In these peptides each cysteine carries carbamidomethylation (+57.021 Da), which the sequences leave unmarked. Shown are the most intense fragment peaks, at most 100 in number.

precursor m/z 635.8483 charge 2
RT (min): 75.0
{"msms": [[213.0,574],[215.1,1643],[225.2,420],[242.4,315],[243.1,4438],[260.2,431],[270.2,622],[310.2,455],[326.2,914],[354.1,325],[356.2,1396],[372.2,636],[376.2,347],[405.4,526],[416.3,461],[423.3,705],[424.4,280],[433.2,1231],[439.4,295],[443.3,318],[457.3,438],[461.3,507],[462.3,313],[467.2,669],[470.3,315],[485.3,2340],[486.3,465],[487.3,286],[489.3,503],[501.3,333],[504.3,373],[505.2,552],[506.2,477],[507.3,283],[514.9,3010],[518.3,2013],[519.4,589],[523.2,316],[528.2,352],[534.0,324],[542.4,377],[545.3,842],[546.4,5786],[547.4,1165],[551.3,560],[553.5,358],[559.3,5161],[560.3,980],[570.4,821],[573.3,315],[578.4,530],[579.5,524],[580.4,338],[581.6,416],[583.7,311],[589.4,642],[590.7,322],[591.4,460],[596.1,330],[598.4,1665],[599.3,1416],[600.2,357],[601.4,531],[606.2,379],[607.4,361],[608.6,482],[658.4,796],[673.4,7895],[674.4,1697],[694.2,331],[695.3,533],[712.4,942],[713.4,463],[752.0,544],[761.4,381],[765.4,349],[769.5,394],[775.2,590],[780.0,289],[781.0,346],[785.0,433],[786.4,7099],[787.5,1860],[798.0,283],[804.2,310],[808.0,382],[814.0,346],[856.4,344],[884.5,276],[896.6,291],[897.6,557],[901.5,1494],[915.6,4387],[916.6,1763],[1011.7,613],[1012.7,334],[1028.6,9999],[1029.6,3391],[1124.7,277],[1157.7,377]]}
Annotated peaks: 260.2 y2, 462.3 y4, 559.3 y5, 673.4 y6, 786.4 y7, 915.6 y8, 1028.6 y9, 514.9 y9^2, 1157.7 y10, 243.1 b2, 356.2 b3, 485.3 b4, 598.4 b5, 712.4 b6, 896.6 b8, 1124.7 b10, 897.6 y8-H2O, 225.2 b2-H2O, 467.2 b4-H2O, 695.3 b6-NH3, 215.1 a2, 457.3 a4, 570.4 a5 or y10-H2O^2, 486.3 b4 isotope, 560.3 y5 isotope, 674.4 y6 isotope, 713.4 b6 isotope, 787.5 y7 isotope, 916.6 y8 isotope, 1029.6 y9 isotope
Suggested sequence: IEIEINPSDLK - high
Calculated monoisotopic mass: 1269.6816 Da | Precursor mass error: +0.3 ppm | Share of listed intensity explained: 62% | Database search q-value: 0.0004 | Protein match: Peptide chain release factor 1 (prfA, Q601F9) | Protein positions: 216-226 | Organism: Mesomycoplasma hyopneumoniae | Neutral mass: 1269.682 Da | Residues whose order the peaks leave open: none

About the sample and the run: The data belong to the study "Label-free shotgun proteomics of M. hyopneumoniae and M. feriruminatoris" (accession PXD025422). Organisms in this study: Mesomycoplasma hyopneumoniae 232 and Mycoplasma feriruminatoris. Experimental condition: strain: 232; material: cells; medium: Hayflick medium without glucose with 0.5% sodium pyruvate; time: 48 h growth. The peptides come from proteins digested with trypsin. The spectra come from LTQ Orbitrap Velos, and fragmentation was by CID. Fragment tolerance: 0.5 m/z.